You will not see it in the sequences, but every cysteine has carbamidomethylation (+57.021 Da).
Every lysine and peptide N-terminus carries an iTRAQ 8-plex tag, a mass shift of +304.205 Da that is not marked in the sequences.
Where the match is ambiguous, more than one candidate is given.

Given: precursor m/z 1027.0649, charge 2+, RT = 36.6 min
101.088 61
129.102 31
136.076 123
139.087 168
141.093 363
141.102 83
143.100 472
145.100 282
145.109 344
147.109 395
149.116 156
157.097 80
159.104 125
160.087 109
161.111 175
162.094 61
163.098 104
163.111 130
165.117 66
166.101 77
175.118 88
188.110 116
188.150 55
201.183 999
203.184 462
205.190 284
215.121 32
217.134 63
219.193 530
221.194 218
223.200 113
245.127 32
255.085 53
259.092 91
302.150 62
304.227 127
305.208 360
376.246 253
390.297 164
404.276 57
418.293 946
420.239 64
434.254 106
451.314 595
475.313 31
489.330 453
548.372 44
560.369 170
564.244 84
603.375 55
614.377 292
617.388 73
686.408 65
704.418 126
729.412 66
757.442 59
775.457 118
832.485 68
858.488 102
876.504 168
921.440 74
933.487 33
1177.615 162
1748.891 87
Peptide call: LAAGSATPFGFDYK - confident
Modified residues: only the fixed ones
Mass error: +0.5 ppm
Backbone bonds with an ion: 10 of 13
Neutral mass: 2052.115 Da
Fragment matches: 418.293 -> b1, 451.314 -> y1, 489.330 -> b2, 305.208 -> whole tag, 614.377 -> y2, 560.369 -> b3, 876.504 -> b7, 390.297 -> a1, 1177.615 -> y7, 704.418 -> b5, 136.076 -> Y immonium, 775.457 -> b6, 858.488 -> b7-H2O, 564.244 -> int(PFGFD), 617.388 -> b4, 686.408 -> b5-H2O, 302.150 -> int(PFG), 757.442 -> b6-H2O, 933.487 -> y5

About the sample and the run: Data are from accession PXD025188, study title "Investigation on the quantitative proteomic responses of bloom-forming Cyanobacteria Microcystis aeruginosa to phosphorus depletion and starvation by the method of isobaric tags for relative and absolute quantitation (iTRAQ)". The sample analysed here came from Microcystis aeruginosa. Experimental condition: strain: FACHB-905; material: cells; medium: BG-11 with varied phosphorus; time: 7 days; mixed conditions: phosphorus 5.4 mg/L (2 replicates), 0.054 mg/L (3 replicates), 0 mg/L (3 replicates); fraction: SCX fraction 5. Protein cleavage by trypsin. Acquisition: HCD on Q Exactive HF.